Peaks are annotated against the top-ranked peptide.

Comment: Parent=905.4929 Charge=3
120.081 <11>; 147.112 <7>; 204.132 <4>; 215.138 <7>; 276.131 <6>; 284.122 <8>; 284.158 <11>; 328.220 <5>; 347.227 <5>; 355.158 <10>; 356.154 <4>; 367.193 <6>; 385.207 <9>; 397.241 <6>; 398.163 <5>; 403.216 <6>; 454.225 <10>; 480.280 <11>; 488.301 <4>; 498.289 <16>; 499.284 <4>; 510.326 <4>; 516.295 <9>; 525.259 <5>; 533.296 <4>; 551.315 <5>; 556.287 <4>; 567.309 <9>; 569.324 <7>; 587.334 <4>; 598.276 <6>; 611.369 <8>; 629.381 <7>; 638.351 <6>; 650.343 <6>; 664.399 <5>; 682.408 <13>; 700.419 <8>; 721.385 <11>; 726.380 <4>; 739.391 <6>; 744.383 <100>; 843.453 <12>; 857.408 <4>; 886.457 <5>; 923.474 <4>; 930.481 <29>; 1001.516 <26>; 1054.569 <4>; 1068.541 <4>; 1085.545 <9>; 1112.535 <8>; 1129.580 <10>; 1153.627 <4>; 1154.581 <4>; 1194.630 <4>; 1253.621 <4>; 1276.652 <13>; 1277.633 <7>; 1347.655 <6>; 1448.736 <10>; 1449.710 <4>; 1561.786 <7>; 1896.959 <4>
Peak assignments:
ion	m/z
y(1)	147.11
y(3)	347.23
y(5)	533.30
y(7)	744.38
y(8)	843.45
y(9)	930.48
y(10)	1001.52
y(11)	1129.58
y(12)	1276.65
y(14)	1448.74
y(15)	1561.79
b(4)	403.22
b(5)	516.30
b(6)	629.38
b(7)	700.42
b(11)	1054.57
b(12)	1153.63
y(7)-H2O	726.38
y(11)-NH3	1112.54
y(11)-H2O++	556.29
b(3)-H2O	284.16
b(4)-H2O	385.21
b(5)-H2O	498.29
b(6)-H2O	611.37
b(7)-H2O	682.41
a(5)	488.30
internal IT	215.14
internal FQ	276.13
internal PAD	284.12
internal ITL	328.22
internal APAD	355.16
internal PNAD	398.16
internal PADAV	454.23
internal PADAVL	567.31
internal PNADTV	598.28
immonium F	120.08
Leading candidate: TSITLLAPADAVLTAFQASVPNADTVK (0.99)
Mods: none; Molecular formula: C121H200N30O40; Intensity explained: 73%; Cleavages seen: 16 of 26; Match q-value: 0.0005

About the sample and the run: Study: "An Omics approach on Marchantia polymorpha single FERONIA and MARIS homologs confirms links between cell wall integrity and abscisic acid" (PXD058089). Sample source (organism): Marchantia polymorpha. Sample conditions: run type: fraction series; material: thallus with rhizoids; pooled conditions: Tak-1, Tak-2, Mpfer-1, Mpmri-1; extract: strong cation exchange fractionation; fraction: SCX fraction 5. The sample was digested using trypsin. Tandem mass spectra were obtained on Q Exactive Plus by means of HCD fragmentation.